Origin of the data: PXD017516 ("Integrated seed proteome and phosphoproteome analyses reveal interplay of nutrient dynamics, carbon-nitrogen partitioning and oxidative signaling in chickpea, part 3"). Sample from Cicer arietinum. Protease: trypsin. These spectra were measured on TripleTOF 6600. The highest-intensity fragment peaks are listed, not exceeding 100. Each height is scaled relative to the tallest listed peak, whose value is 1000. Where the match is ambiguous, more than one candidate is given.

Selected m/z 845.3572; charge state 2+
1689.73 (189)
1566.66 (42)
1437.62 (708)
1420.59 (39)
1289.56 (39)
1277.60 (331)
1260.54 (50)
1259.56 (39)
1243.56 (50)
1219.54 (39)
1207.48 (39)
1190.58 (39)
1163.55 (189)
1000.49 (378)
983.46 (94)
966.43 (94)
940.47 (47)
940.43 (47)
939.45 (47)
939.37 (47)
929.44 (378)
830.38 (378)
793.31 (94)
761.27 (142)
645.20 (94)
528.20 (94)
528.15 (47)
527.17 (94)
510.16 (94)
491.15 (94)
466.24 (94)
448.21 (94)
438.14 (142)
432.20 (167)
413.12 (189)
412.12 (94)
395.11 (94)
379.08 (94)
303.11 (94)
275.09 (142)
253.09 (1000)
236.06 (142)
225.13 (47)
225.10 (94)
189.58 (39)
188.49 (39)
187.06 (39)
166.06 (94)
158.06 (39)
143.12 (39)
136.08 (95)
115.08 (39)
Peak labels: 253.09 is b2, 1437.62 is y11, 830.38 is y6, 929.44 is y7, 1000.49 is y8, 1277.60 is y10, 413.12 is b3, 1163.55 is y9, 438.14 is int. C[Carbamidomethyl]NY, 761.27 is b6, 136.08 is Y immonium, 225.10 is a2, 395.11 is b3-H2O, 466.24 is y3, 527.17 is b4, 983.46 is y8-NH3, 1259.56 is y10-H2O, 1420.59 is y11-NH3
First choice: DHC[Carbamidomethyl]NYAVNSYYQR
Confidence in the match: very strong
Lower-ranked matches: -
Elemental formula: C72H100N22O24S
Theoretical neutral mass: 1688.7002 Da
Precursor error: -0.2 ppm
Protein: PLASMODESMATA CALLOSE-BINDING PROTEIN 4 isoform X1 (LOC101489444, A0A1S2YIP1)
Taxon: Cicer arietinum
Order not fixed by the main ion series: D1-H2, N8-Y10, Y11-R13